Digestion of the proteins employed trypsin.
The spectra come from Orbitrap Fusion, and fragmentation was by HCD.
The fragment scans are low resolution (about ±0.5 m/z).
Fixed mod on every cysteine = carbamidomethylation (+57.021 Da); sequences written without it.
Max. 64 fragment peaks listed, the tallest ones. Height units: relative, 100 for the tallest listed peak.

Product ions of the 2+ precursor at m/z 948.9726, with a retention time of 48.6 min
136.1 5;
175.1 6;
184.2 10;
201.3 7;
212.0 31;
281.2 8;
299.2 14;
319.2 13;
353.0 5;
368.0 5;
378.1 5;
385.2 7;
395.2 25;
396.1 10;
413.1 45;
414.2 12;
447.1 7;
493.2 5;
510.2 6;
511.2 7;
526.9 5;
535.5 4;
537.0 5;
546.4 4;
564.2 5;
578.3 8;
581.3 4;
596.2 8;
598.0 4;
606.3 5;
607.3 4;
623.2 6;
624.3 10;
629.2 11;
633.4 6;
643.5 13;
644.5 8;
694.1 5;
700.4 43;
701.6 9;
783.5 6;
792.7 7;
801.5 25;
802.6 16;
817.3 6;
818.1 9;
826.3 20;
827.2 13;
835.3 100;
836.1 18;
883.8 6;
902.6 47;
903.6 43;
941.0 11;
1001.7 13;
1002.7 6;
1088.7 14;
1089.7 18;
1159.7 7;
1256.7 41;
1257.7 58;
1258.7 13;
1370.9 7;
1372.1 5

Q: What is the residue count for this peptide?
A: Number of residues: 19.

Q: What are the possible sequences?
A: DLPNSNPASVTTGPVQGSR
Probability correct: 0.99

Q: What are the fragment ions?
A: 175.1 y1; 201.3 a2; 319.2 y3; 510.2 b5-NH3; 546.4 y5; 623.2 b6-H2O; 624.3 b6-NH3; 629.2 y13²⁺; 643.5 y6; 700.4 y7; 701.6 y7+i; 783.5 y8-H2O; 801.5 y8; 802.6 y8+i; 835.3 y17²⁺; 902.6 y9; 1001.7 y10; 1002.7 y10+i; 1088.7 y11; 1159.7 y12; 1256.7 y13; 1370.9 y14; 1372.1 y14+i